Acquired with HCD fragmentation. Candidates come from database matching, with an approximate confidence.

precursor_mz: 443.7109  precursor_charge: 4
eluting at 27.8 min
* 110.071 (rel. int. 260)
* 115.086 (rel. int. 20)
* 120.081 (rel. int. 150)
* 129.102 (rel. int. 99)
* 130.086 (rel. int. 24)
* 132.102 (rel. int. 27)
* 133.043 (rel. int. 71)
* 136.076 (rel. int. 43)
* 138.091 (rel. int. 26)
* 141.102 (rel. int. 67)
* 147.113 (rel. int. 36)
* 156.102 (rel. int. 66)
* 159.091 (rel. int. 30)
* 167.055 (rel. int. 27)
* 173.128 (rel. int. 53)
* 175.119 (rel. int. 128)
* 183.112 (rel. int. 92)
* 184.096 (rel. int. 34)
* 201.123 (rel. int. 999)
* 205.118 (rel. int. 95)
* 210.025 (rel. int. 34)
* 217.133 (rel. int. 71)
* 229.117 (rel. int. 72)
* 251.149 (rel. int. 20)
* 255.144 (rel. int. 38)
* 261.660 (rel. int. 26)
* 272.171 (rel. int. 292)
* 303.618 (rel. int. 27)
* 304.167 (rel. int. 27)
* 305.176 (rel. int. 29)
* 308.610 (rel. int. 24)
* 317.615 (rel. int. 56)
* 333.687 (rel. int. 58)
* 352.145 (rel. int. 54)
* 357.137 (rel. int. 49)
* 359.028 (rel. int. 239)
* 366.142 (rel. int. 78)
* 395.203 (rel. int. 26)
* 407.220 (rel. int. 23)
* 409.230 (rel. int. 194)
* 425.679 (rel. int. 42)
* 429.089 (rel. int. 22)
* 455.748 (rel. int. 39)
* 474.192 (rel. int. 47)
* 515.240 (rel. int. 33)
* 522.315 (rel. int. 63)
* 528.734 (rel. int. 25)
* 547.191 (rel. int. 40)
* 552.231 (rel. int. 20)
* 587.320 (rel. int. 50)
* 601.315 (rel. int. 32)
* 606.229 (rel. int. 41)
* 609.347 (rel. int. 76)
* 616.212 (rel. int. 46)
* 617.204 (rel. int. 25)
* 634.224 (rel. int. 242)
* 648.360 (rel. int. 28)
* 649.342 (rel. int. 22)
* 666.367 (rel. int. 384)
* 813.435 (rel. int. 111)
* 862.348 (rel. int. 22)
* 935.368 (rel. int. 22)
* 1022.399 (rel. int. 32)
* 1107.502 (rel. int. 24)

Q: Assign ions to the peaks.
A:
175.119 y1
272.171 y2
409.230 y3
205.118 y3^2
522.315 y4
261.660 y4^2
609.347 y5
305.176 y5^2
666.367 y6
333.687 y6^2
813.435 y7
407.220 y7^2
455.748 y8^2
304.167 y8^3
515.240 y13^3
229.117 b2
255.144 y2-NH3
648.360 y6-H2O
649.342 y6-NH3
201.123 a2
251.149 int IH
395.203 int GSIH
474.192 int DRDS
547.191 int C[+57.0215]DRD
110.071 immonium H
120.081 immonium F
133.043 immonium C(cam)

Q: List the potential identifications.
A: DLC[+57.0215]DRDSPFGSIHPR [99%]

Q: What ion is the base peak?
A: Peak m/z 201.123 -> a2: the first 2 residues (DL), charge 1+, minus CO.

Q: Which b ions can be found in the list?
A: b2.

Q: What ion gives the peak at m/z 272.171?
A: The peak at m/z 272.171 comes from y2, that is, the last 2 residues (PR), charge 1+.

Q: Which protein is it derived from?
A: Sialate O-acetylesterase (SIAE, Q9HAT2), residues 365 to 379.